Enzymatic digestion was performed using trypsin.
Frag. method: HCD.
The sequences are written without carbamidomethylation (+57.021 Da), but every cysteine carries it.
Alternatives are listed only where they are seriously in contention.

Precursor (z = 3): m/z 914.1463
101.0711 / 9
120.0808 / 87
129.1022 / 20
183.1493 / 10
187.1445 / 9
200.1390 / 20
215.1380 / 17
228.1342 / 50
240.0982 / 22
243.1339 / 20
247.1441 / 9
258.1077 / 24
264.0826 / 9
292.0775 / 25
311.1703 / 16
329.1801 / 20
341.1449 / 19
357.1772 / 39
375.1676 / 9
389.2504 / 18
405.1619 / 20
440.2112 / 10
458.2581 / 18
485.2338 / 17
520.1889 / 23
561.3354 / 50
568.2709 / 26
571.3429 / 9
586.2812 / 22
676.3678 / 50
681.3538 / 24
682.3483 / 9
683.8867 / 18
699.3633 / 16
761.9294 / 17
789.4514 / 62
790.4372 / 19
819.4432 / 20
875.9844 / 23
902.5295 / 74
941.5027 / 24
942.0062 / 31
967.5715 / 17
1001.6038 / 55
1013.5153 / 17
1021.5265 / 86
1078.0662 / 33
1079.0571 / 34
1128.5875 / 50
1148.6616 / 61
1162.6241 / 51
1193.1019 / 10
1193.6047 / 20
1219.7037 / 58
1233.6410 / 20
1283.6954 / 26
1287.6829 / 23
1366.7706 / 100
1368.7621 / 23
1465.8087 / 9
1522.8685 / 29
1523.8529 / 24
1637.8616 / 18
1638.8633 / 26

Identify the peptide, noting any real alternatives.
GGIEQTICMLDGVFAFVLLDTANKK
Probability correct: 90%

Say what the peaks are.
1366.7706: y12 | 120.0808: F immonium | 1021.5265: y18(2+) | 902.5295: y8 | 789.4514: y7 | 1148.6616: y10 | 1219.7037: y11 | 1001.6038: y9 | 228.1342: b3 | 1128.5875: y20(2+) | 561.3354: y5 | 676.3678: y6 | 357.1772: b4 | 1078.0662: y19(2+) | 942.0062: y17(2+) iso1 | 1522.8685: y14 | 1638.8633: y15 iso1 | 568.2709: b6-H2O | 292.0775: CM internal | 681.3538: b7-H2O | 941.5027: y17(2+) | 258.1077: EQ internal | 520.1889: CMLD internal | 875.9844: y16(2+) | 586.2812: b6 | 240.0982: EQ-H2O internal | 200.1390: a3 | 329.1801: a4 | 129.1022: y1-H2O | 243.1339: IE internal | 405.1619: ICM internal | 819.4432: y15(2+) | 389.2504: y3 | 1637.8616: y15 | 683.8867: y12(2+) | 761.9294: y14(2+) | 215.1380: TI internal | 485.2338: b5 | 699.3633: b7 | 187.1445: TI-CO internal | 264.0826: CM-CO internal | 682.3483: b7-NH3 | 101.0711: Q immonium | 375.1676: TIC internal | 247.1441: VF internal

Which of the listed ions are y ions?
y3, y5, y6, y7, y8, y9, y10, y11, y12, y14, y15, y16, y17, y18, y19 and y20.

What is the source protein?
Asparagine synthetase [glutamine-hydrolyzing] (ASNS, P08243), residues 108 to 132.